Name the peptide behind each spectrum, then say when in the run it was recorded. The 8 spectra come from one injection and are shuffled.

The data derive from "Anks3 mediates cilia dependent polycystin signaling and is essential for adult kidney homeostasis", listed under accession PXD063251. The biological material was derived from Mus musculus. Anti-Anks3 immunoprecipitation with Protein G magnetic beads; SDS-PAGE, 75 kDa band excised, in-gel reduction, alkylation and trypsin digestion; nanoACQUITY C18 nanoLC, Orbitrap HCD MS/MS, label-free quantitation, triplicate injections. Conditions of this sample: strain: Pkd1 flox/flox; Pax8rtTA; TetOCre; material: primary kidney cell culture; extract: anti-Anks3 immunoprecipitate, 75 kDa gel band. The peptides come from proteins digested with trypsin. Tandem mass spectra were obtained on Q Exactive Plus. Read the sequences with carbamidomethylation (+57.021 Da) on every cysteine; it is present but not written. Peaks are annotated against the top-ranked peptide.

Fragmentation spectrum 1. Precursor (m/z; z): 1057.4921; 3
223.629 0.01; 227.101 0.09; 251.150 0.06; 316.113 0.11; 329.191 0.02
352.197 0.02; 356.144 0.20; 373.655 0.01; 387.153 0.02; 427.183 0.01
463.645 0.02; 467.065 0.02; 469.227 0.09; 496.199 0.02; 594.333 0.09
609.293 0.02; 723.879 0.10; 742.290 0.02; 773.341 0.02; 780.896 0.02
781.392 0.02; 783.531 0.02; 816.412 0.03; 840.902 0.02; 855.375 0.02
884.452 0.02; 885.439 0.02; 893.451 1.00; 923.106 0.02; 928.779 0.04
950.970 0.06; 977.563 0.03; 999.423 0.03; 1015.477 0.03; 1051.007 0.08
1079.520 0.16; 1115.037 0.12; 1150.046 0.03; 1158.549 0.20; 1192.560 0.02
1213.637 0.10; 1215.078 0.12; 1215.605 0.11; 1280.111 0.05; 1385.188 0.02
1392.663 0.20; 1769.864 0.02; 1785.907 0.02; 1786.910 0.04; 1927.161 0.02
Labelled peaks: y3 (329.191) | y6 (594.333) | y9 (977.563) | y13²⁺ (723.879) | y14²⁺ (780.896) | y15²⁺ (816.412) | y17 (1785.907) | y17²⁺ (893.451) | y18²⁺ (950.970) | y19²⁺ (1015.477) | y20²⁺ (1051.007) | y21²⁺ (1079.520) | y22²⁺ (1115.037) | y23²⁺ (1158.549) | y24²⁺ (1215.078) | y27²⁺ (1392.663) | b3 (316.113) | b4 (387.153) | b7 (742.290) | b8 (855.375) | y17-H2O²⁺ (884.452) | y23-NH3²⁺ (1150.046) | int. PE (227.101) | int. PEE (356.144) | int. EEAP (427.183) | int. PEEL (469.227) | y14²⁺ M+1 (781.392) | y17 M+1 (1786.910)
Candidates, best first:
  GEEAPEELSAGAEDPGANPQEDVQRPPAPGR (prob. 99%)
Eluted at 74.3 min

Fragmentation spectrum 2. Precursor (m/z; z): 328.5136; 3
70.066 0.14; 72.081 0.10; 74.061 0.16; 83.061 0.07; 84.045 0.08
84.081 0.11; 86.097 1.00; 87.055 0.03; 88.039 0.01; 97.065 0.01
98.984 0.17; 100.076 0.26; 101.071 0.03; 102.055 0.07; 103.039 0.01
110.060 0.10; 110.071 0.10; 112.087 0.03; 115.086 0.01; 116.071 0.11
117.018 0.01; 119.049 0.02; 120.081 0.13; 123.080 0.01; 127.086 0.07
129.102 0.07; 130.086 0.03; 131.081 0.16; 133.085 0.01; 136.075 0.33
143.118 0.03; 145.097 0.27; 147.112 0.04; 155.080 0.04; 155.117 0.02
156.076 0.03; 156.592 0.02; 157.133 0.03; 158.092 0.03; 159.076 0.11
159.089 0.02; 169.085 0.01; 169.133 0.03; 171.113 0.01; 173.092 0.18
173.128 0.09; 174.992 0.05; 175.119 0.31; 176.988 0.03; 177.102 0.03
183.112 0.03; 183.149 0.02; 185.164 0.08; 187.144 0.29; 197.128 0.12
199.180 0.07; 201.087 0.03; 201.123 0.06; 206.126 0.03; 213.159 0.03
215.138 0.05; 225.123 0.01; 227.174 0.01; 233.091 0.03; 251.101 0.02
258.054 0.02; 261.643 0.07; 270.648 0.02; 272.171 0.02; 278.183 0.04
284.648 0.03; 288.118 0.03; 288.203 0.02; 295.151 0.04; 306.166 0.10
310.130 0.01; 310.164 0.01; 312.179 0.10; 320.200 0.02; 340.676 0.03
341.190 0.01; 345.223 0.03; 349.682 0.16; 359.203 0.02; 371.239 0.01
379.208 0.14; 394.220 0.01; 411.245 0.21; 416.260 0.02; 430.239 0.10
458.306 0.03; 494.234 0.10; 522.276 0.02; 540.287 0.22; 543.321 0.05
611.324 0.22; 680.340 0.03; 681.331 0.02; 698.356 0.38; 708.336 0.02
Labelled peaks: y1 (175.119) | y2 (312.179) | y2²⁺ (156.592) | y3 (411.245) | y3²⁺ (206.126) | y4 (540.287) | y4²⁺ (270.648) | y5 (611.324) | y5²⁺ (306.166) | y6 (698.356) | y6²⁺ (349.682) | b2 (173.092) | y1-NH3 (158.092) | y2-NH3 (295.151) | y3-NH3 (394.220) | y4-H2O (522.276) | y4-H2O²⁺ (261.643) | y6-H2O (680.340) | y6-NH3 (681.331) | y6-H2O²⁺ (340.676) | b2-H2O (155.080) | a2 (145.097) | int. SA-CO (131.081) | int. SA (159.076) | int. LS-CO (173.128) | int. LS-H2O (183.112) | int. TL-CO (187.144) | int. TL-H2O (197.128) | int. AE (201.087) | int. LS (201.123) | int. TL (215.138) | int. SAE (288.118) | immonium V (72.081) | immonium T (74.061) | immonium E-H2O (84.045) | immonium L/I (86.097) | immonium E (102.055) | immonium H (110.071) | immonium R-NH3 (112.087)
Candidates, best first:
  ATLSAEVHR (prob. 99%)
Eluted at 35.3 min

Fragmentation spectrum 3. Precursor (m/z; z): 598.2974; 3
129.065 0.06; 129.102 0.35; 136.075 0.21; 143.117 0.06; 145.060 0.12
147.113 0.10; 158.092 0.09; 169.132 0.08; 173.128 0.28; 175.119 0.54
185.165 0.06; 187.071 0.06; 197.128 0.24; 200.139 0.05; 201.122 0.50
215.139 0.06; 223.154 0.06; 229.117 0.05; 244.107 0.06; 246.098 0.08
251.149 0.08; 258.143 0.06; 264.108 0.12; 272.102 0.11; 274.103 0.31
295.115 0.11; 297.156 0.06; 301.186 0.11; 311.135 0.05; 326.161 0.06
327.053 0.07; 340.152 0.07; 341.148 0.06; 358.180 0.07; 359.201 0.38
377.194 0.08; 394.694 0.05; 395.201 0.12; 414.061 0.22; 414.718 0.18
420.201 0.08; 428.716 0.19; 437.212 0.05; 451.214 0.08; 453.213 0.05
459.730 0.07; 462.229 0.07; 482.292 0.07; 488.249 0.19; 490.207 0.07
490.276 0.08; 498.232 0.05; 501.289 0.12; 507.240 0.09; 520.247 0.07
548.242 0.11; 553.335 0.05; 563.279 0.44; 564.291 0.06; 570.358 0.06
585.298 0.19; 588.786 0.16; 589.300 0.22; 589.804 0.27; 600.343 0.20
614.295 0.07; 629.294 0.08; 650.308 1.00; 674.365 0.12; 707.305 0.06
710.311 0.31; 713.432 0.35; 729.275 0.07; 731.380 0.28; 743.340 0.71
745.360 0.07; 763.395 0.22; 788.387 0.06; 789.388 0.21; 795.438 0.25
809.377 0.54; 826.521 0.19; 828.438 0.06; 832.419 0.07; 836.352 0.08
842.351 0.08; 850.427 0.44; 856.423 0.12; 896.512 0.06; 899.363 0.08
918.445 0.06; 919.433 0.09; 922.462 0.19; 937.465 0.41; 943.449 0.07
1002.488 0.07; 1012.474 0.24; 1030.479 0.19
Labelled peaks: y1 (175.119) | y4 (462.229) | y5 (563.279) | y6 (650.308) | y7 (763.395) | y8 (850.427) | y9 (937.465) | b4 (358.180) | b7 (629.294) | b8 (743.340) | b9 (856.423) | b9²⁺ (428.716) | b10 (943.449) | b11 (1030.479) | b16²⁺ (745.360) | y1-NH3 (158.092) | y8-H2O (832.419) | y9-H2O (919.433) | b9-NH3²⁺ (420.201) | b11-H2O (1012.474) | b11-NH3²⁺ (507.240) | a11 (1002.488)
Candidates, best first:
  GGSRPSSNLSSLSTASER (prob. 99%)
Another precursor seems to contribute: SGEIVQEYDR, 2+, precursor 598.28. Ions: b2 (145.060) | b3 (274.103) | y5 (710.311) | y6 (809.377) | y7 (922.462)
Eluted at 49.7 min

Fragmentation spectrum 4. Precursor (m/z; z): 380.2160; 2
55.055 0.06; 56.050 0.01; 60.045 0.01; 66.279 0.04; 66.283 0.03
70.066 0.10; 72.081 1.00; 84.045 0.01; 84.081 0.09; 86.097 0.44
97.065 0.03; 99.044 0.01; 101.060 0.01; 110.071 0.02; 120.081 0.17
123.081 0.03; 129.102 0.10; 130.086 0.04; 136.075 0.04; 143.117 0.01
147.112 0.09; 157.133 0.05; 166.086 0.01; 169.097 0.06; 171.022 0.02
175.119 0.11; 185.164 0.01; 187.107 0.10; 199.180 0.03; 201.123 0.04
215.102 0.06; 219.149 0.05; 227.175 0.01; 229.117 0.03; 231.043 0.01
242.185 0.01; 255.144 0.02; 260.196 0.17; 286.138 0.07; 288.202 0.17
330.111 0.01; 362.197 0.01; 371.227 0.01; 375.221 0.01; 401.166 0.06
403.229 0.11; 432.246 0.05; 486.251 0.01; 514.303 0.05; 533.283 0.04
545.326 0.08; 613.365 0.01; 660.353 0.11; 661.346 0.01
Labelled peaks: y1 (147.112) | y2 (260.196) | y3 (375.221) | y4 (432.246) | y5 (545.326) | y6 (660.353) | b2 (215.102) | y1-H2O (129.102) | y1-NH3 (130.086) | y2-H2O (242.185) | a2 (187.107) | int. DL-CO (201.123) | int. DL (229.117) | int. DLG (286.138) | int. DLGD (401.166) | immonium V (72.081) | immonium K-NH3 (84.081) | immonium L/I (86.097)
Candidates, best first:
  VDLGDLK (prob. 99%)
Eluted at 64.1 min

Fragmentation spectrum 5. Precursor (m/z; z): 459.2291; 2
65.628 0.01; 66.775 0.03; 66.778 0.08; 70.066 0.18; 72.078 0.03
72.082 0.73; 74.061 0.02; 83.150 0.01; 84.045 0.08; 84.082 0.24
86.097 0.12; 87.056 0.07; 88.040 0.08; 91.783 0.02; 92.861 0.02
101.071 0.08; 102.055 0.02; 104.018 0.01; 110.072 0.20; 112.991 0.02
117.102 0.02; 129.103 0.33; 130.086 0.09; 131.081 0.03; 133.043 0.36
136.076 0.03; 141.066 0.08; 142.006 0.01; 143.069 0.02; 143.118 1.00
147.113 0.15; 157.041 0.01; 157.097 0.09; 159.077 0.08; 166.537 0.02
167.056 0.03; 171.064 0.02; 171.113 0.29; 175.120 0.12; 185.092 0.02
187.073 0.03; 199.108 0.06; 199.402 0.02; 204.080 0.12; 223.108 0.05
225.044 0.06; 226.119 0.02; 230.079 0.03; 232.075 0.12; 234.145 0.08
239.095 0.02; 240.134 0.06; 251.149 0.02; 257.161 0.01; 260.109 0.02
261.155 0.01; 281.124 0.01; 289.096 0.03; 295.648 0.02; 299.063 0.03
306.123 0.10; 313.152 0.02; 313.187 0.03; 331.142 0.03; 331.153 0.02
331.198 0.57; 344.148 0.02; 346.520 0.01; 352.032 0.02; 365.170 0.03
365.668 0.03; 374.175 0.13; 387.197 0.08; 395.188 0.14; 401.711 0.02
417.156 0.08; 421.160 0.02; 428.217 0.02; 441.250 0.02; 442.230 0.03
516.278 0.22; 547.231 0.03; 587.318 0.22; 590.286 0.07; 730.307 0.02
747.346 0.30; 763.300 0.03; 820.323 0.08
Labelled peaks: y1 (147.113) | y2 (234.145) | y3 (331.198) | y5 (516.278) | y6 (587.318) | y7 (747.346) | y7²⁺ (374.175) | b2 (171.113) | b3 (331.142) | y1-H2O (129.103) | y1-NH3 (130.086) | y3-H2O (313.187) | y4-H2O (441.250) | y4-NH3 (442.230) | y7-H2O²⁺ (365.170) | y7-NH3²⁺ (365.668) | a2 (143.118) | int. PS (185.092) | int. CA-CO (204.080) | int. QP (226.119) | int. CA (232.075) | int. VC (260.109) | int. CAG (289.096) | int. QPS (313.152) | int. CAGQ (417.156) | immonium P (70.066) | immonium V (72.082) | immonium Q-NH3 (84.045) | immonium K-NH3 (84.082) | immonium Q (101.071) | immonium C(cam) (133.043)
Candidates, best first:
  AVCAGQPSK (prob. 99%)
Another precursor seems to contribute: VGSECPDR, 2+, precursor 460.20. Ions: b2 (157.097) | y1 (175.120) | y3 (387.197) | y4 (547.231) | y6 (763.300) | y7 (820.323)
Eluted at 21.2 min

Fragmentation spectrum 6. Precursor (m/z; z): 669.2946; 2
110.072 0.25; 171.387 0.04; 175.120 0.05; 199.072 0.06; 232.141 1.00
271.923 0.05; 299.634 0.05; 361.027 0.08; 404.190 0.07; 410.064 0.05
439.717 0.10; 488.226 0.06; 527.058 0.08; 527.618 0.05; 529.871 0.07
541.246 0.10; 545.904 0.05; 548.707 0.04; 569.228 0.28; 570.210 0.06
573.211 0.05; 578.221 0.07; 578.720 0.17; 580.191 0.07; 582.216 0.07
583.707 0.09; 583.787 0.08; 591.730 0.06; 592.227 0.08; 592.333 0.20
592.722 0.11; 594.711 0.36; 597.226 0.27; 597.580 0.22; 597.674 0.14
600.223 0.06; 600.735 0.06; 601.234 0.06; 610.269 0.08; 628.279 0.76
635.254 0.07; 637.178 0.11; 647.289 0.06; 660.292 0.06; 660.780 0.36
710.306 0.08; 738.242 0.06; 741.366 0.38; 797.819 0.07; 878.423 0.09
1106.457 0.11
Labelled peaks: y1 (175.120) | y2 (232.141) | y4 (404.190) | y5 (541.246) | y6 (628.279) | y7 (741.366) | y8 (878.423) | y8²⁺ (439.717) | b5 (597.226) | b6 (710.306) | b10 (1106.457) | y6-H2O (610.269) | y9-NH3²⁺ (488.226) | b2-H2O (199.072) | b5-NH3 (580.191) | a5 (569.228) | parent-H2O²⁺ (660.292) | parent-NH3²⁺ (660.780) | immonium H (110.072)
Candidates, best first:
  DTENHISHGDGR (prob. 99%)
Eluted at 19.6 min

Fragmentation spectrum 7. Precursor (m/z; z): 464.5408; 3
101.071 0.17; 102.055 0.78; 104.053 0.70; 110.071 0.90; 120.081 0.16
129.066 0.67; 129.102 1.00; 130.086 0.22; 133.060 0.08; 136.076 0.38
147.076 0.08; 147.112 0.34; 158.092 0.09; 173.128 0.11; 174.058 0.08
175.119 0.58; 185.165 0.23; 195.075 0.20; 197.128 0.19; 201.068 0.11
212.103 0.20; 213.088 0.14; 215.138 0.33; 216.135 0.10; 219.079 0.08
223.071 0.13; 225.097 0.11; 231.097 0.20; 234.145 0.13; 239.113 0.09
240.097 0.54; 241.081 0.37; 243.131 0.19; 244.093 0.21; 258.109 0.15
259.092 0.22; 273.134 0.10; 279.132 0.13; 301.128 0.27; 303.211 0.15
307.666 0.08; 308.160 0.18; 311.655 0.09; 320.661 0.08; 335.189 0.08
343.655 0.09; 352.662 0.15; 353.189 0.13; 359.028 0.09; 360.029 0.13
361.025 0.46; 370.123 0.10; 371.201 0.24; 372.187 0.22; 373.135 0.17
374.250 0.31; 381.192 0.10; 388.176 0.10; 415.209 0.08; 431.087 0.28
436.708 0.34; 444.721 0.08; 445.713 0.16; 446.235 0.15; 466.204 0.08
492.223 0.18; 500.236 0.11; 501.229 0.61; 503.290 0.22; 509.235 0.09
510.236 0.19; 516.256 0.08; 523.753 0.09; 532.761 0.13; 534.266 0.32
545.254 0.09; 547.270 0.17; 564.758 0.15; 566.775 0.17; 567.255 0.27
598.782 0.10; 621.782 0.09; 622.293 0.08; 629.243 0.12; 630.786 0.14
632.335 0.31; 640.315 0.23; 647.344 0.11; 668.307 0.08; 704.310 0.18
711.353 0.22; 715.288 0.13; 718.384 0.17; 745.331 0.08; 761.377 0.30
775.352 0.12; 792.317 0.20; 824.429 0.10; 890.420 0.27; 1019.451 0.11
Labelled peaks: y1 (175.119) | y4 (466.204) | y5 (567.255) | y6 (704.310) | y6²⁺ (352.662) | y7 (775.352) | y7²⁺ (388.176) | y8²⁺ (444.721) | y9²⁺ (509.235) | y11²⁺ (630.786) | y1-NH3 (158.092) | y4-NH3²⁺ (225.097) | y6-CH4SO (640.315) | y6-CH4SO²⁺ (320.661) | y6-H2O²⁺ (343.655) | y7-CH4SO (711.353) | y9-H2O²⁺ (500.236) | y10-NH3²⁺ (564.758) | y11-CH4SO²⁺ (598.782) | y11-H2O²⁺ (621.782) | a2 (219.079) | immonium Q (101.071) | immonium E (102.055) | immonium M (104.053) | immonium H (110.071)
Candidates, best first:
  MDQELAHTSM(+15.99)GR (prob. 99%)
Eluted at 32.1 min

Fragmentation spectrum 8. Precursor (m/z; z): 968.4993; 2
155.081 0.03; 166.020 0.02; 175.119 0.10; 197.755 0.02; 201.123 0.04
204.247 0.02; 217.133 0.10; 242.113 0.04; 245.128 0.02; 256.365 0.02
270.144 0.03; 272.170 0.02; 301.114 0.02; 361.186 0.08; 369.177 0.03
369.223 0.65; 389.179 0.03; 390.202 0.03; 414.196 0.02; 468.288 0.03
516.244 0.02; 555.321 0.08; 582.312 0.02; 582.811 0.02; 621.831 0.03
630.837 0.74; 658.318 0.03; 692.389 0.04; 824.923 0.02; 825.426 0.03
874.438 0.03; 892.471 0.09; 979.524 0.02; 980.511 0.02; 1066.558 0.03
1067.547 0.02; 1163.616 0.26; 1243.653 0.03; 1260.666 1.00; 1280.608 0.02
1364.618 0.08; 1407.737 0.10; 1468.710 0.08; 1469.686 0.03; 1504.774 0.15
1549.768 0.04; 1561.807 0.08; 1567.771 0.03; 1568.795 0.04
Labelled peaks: y1 (175.119) | y2 (272.170) | y3 (369.223) | y4 (468.288) | y5 (555.321) | y6 (692.389) | y9 (979.524) | y10 (1066.558) | y11 (1163.616) | y11²⁺ (582.312) | y12 (1260.666) | y12²⁺ (630.837) | y13 (1407.737) | y14 (1504.774) | y15 (1561.807) | y16²⁺ (824.923) | b15 (1468.710) | b16 (1567.771) | y12-NH3 (1243.653) | y12-H2O²⁺ (621.831) | b3-H2O (270.144) | b5-H2O (414.196) | b7-H2O (658.318) | b16-H2O (1549.768) | int. GP (155.081) | int. SI (201.123) | int. PF-CO (217.133) | int. SGP (242.113) | int. PF (245.128) | int. PPSS (369.177) | int. SGPF (389.179) | y11²⁺ M+1 (582.811) | y16²⁺ M+1 (825.426)
Candidates, best first:
  SSISGPFPPSSSLHSVPPR (prob. 99%)
Eluted at 86.2 min